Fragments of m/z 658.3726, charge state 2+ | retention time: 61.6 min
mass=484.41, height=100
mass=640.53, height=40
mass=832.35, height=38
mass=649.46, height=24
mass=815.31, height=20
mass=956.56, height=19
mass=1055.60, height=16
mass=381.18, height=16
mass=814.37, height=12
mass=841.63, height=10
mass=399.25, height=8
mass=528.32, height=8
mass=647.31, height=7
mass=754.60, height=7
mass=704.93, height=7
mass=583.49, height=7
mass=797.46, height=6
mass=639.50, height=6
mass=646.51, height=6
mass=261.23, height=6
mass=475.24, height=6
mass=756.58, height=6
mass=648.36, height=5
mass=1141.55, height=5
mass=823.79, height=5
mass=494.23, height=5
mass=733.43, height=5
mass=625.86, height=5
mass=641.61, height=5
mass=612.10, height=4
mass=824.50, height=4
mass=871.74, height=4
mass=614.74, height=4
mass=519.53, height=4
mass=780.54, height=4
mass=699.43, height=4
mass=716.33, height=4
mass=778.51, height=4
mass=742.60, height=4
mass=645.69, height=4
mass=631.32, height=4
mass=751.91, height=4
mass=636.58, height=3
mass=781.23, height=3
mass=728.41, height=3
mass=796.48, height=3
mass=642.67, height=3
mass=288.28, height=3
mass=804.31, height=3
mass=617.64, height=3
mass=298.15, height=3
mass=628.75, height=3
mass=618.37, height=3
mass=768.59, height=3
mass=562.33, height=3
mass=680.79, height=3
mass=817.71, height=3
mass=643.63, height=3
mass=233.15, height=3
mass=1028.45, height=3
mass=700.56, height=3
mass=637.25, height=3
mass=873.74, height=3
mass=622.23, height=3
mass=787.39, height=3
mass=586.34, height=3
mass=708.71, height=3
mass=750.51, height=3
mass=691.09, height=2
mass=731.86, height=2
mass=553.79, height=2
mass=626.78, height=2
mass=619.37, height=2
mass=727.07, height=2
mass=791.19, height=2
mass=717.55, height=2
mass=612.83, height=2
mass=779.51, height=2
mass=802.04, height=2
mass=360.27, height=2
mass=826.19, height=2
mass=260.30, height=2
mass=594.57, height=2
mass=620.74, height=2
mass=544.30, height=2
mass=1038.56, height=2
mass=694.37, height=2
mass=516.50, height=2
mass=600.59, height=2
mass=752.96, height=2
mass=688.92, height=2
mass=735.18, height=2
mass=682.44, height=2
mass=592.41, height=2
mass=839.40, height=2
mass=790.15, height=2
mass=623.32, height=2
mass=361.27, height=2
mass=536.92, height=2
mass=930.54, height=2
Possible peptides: {"FLVDSNGVPVLR": 0.99}
PTMs: none
Formula: C60H98N16O17
Monoisotopic mass: 1314.7296 Da
Precursor mass error: +0.8 ppm
Intensity explained: 54%
Bonds covered: 8 of 11
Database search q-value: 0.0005
Neutral mass: 1314.731 Da
Annotation: 288.28 y2 | 484.41 y4 | 583.49 y5 | 640.53 y6 | 754.60 y7 | 841.63 y8 | 956.56 y9 | 1055.60 y10 | 261.23 b2 | 360.27 b3 | 475.24 b4 | 562.33 b5 | 733.43 b7 | 832.35 b8 | 544.30 b5-18 | 814.37 b8-18 | 815.31 b8-17 | 233.15 a2 | 649.46 prec-18^2 | 641.61 y6 13C

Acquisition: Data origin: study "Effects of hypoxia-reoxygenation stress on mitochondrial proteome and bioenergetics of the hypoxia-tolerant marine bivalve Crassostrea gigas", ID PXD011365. Species of origin: Magallana gigas. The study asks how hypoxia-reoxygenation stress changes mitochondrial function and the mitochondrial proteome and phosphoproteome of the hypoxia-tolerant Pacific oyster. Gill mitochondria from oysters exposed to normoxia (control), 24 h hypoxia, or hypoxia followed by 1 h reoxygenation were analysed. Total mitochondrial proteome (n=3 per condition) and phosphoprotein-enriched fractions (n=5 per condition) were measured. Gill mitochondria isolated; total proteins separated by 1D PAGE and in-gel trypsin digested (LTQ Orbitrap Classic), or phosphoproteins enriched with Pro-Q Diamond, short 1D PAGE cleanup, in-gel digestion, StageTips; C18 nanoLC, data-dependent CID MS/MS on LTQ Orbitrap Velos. Sample conditions: material: gill mitochondria. Cleaved with trypsin. Spectra were acquired by CID fragmentation. Expect fragment mass errors of up to 0.5 m/z.